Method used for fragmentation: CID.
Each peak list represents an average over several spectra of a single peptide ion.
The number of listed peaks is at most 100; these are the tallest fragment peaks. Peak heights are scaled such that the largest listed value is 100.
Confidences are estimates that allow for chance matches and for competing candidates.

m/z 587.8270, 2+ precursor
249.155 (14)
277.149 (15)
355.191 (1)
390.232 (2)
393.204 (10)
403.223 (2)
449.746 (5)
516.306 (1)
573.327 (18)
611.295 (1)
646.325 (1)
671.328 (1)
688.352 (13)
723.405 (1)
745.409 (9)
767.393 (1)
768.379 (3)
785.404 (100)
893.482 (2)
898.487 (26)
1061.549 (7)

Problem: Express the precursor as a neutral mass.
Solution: 1173.639 Da, from (m/z − 1.00728) × 2.

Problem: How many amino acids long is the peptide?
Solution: The peptide is 10 residues long.

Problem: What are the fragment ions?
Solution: y7 at 785.404 | y8 at 898.487 | y5 at 573.327 | b2 at 277.149 | a2 at 249.155 | y6 at 688.352 | y7(2+) at 393.204 | y9 at 1061.549 | y8(2+) at 449.746 | y7-NH3 at 768.379 | b3 at 390.232 | y3 at 403.223 | y7-H2O at 767.393 | internal PDGLLD at 611.295 | y4 at 516.306 | y6-NH3 at 671.328

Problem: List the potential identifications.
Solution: IYLPDGLLDR 0.99

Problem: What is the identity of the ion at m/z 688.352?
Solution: The m/z 688.352 peak is y6, meaning the last 6 residues (DGLLDR), charge 1+.

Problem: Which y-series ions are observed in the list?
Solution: y3, y4, y5, y6, y7, y8 and y9.

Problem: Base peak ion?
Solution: m/z 785.404: y7, the last 7 residues (PDGLLDR), charge 1+.